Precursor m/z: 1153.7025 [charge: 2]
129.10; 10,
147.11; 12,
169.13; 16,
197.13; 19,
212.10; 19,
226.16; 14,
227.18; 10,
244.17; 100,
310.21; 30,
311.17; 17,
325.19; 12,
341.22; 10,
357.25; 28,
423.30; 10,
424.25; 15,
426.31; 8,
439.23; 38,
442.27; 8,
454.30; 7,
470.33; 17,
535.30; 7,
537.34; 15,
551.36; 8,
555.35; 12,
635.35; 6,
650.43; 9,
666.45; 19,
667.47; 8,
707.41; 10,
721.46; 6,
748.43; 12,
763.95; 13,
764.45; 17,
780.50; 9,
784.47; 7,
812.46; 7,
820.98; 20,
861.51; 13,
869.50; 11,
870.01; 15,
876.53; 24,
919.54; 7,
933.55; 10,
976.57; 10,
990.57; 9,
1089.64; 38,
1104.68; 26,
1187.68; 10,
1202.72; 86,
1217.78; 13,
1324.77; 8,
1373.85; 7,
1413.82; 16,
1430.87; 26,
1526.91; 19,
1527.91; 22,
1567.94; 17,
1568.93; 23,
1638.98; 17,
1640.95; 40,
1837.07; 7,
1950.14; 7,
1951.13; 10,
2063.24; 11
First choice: LLAGVTIAHGGVLPNINPVLLPK
Conf.: 0.99
Monoisotopic mass: 2305.3886 Da
Intensity explained: 91%
Backbone bonds with an ion: 18 of 22
Stretches of unproven order: A3-V5, P14-N15
Annotated peaks:
* 129.10 = y1-H2O
* 147.11 = y1
* 169.13 = PV-CO internal
* 197.13 = PV internal
* 212.10 = PN internal
* 226.16 = y2-H2O
* 227.18 = b2
* 244.17 = y2
* 310.21 = VLP internal
* 311.17 = NPV internal
* 325.19 = LPN internal
* 341.22 = LAGV internal
* 357.25 = y3
* 423.30 = PVLL internal
* 424.25 = VLPN internal
* 426.31 = a5
* 439.23 = PNIN internal
* 454.30 = b5
* 470.33 = y4
* 537.34 = b6-H2O
* 555.35 = b6
* 635.35 = PNINPV internal
* 650.43 = b7-H2O
* 666.45 = y6
* 707.41 = b15²⁺
* 721.46 = b8-H2O
* 763.95 = b16²⁺
* 764.45 = b16²⁺+i
* 780.50 = y7
* 784.47 = y15²⁺
* 812.46 = b17-NH3²⁺
* 820.98 = b17²⁺
* 869.50 = b18²⁺
* 870.01 = b18²⁺+i
* 876.53 = b9
* 933.55 = b10
* 990.57 = b11
* 1089.64 = b12
* 1104.68 = y10
* 1202.72 = b13
* 1373.85 = y13
* 1413.82 = b15
* 1430.87 = y14
* 1526.91 = b16
* 1527.91 = b16+i
* 1567.94 = y15
* 1568.93 = y15+i
* 1638.98 = y16
* 1640.95 = b17
* 1837.07 = b19
* 1950.14 = b20
* 1951.13 = b20+i
* 2063.24 = b21

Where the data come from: Protein cleavage by trypsin. Which instrument? Q Exactive.